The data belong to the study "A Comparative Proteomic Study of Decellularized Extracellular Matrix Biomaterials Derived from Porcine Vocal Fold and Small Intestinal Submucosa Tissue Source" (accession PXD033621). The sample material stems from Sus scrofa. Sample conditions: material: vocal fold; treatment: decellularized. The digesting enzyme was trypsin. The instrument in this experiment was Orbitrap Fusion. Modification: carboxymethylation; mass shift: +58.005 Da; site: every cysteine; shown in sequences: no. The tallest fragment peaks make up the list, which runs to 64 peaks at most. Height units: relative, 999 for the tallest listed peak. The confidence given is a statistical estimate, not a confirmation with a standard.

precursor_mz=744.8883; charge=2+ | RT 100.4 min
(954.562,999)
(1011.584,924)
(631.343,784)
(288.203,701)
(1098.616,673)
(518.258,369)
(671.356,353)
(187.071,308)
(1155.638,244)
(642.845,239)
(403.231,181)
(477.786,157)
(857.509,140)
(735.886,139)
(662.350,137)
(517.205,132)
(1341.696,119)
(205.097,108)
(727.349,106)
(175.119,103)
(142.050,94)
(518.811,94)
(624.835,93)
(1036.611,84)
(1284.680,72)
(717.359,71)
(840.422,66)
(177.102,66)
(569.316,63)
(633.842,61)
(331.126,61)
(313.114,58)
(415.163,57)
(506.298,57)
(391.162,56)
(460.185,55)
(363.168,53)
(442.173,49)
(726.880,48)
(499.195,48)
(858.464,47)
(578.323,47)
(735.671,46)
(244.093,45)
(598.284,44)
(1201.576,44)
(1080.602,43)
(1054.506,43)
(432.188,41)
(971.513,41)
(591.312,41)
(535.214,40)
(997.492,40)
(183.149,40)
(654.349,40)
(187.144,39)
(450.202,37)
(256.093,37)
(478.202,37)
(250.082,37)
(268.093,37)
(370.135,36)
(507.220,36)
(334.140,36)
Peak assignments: 175.12 = y1 | 177.10 = a2 | 187.07 = GQ[Deamidated] internal | 205.10 = b2 | 244.09 = GQ[Deamidated]G internal | 288.20 = y2 | 331.13 = GQ[Deamidated]GS internal | 334.14 = b3 | 363.17 = a4 | 391.16 = b4 | 403.23 = y3 | 460.19 = b5-18 | 477.79 = y8^2 | 506.30 = y9^2 | 507.22 = a6 | 517.21 = b6-18 | 518.26 = y4 | 535.21 = b6 | 569.32 = y11-18^2 | 578.32 = y11^2 | 631.34 = y5 | 633.84 = y12-18^2 | 642.85 = y12^2 | 662.35 = y13-18^2 | 671.36 = y13^2 | 727.35 = b8-18 | 735.89 = precursor-18^2 | 840.42 = b9-18 | 857.51 = y7 | 954.56 = y8 | 971.51 = b10 | 1011.58 = y9 | 1080.60 = y10-18 | 1098.62 = y10 | 1155.64 = y11 | 1201.58 = b12 | 1284.68 = y12 | 1341.70 = y13
Candidates:
1. FGQ[Deamidated]GSGPILLDDLR 99%
Formula: C66H105N17O22 | Calculated mass: 1487.7620 Da | Matched intensity: 85% | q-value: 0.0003 | Neutral mass: 1487.762 Da